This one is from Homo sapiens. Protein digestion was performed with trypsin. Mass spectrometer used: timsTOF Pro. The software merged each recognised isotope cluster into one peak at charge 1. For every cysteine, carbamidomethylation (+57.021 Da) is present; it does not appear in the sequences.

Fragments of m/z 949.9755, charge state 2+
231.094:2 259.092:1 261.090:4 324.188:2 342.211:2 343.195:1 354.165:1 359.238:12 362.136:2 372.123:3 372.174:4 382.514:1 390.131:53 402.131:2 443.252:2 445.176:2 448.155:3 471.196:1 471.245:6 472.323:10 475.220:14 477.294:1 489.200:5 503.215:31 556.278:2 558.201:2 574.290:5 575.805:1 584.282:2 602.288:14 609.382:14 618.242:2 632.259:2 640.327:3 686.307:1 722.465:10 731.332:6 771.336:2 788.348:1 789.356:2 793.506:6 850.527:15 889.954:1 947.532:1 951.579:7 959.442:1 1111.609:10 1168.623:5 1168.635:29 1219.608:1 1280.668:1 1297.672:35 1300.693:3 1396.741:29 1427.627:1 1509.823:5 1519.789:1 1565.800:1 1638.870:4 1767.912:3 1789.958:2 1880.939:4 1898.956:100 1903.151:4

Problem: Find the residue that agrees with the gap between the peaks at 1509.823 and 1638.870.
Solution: The gap is 129.047, which matches glutamate (E), residue mass 129.043.

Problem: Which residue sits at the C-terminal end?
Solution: R, arginine.

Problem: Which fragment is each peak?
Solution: 259.092 -> internal EE | 261.090 -> b2 | 342.211 -> y3-NH3 | 354.165 -> internal EEI-H2O | 359.238 -> y3 | 362.136 -> a3 | 372.123 -> b3-H2O | 372.174 -> internal EEI | 390.131 -> b3 | 471.245 -> internal EEIV | 472.323 -> y4 | 475.220 -> a4 | 503.215 -> b4 | 574.290 -> a5 | 575.805 -> y11-H2O^2 | 584.282 -> b5-H2O | 602.288 -> b5 | 609.382 -> y5 | 640.327 -> y12-H2O^2 | 722.465 -> y6 | 731.332 -> b6 | 788.348 -> b7 | 793.506 -> y7 | 850.527 -> y8 | 951.579 -> y9 | 1111.609 -> y10 | 1168.623 -> y11 | 1297.672 -> y12 | 1396.741 -> y13 | 1427.627 -> b13 | 1509.823 -> y14 | 1638.870 -> y15 | 1767.912 -> y16 | 1898.956 -> precursor

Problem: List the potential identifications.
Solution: MEEIVEGCTGALHILAR (confidence 99%)

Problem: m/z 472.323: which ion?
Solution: m/z 472.323: y4, the last 4 residues (ILAR), charge 1+.

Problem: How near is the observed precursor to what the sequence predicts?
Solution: By calculation the m/z is 949.9768, which means an error of -1.3 ppm.

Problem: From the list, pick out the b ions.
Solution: b2, b3, b4, b5, b6, b7 and b13.

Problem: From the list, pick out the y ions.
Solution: y3, y4, y5, y6, y7, y8, y9, y10, y11, y12, y13, y14, y15 and y16.